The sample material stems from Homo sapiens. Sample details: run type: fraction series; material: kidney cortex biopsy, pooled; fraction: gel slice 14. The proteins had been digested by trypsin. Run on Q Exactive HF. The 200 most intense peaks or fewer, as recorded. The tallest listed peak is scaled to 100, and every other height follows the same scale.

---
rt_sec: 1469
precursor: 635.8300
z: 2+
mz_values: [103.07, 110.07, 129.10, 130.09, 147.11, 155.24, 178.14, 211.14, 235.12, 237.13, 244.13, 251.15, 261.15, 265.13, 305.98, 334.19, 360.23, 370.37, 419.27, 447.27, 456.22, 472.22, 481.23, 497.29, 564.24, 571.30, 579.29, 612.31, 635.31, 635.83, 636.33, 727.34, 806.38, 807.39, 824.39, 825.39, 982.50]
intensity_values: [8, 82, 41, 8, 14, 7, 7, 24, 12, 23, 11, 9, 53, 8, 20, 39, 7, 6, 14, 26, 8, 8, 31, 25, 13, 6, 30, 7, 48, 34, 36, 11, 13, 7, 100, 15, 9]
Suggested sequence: IPVHPN(deam)DHVNK
Reliability: almost certain, 99%
Modifications: deamidation on N6
Elemental formula: C56H87N17O17
Error: -0.9 ppm
Intensity explained: 83%
Bonds covered: 10 of 10
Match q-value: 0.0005
Precursor neutral mass: 1269.645 Da
Fragment ions: {"110.07": "imm. H", "129.10": "y1-H2O+", "130.09": "y1-NH3+", "147.11": "y1+", "211.14": "b2+", "235.12": "int. HP", "237.13": "int. VH", "244.13": "y2-NH3+", "261.15": "y2+", "334.19": "int. PVH", "360.23": "y3+", "447.27": "b4+", "456.22": "b8++", "472.22": "y8-H2O++", "481.23": "y8++", "497.29": "y4+", "564.24": "int. PN(deam)DHV", "579.29": "y10++", "612.31": "y5+", "635.83": "precursor++", "636.33": "precursor++ 13C", "727.34": "y6+", "806.38": "y7-H2O+", "807.39": "y7-H2O+ 13C", "824.39": "y7+", "825.39": "y7+ 13C"}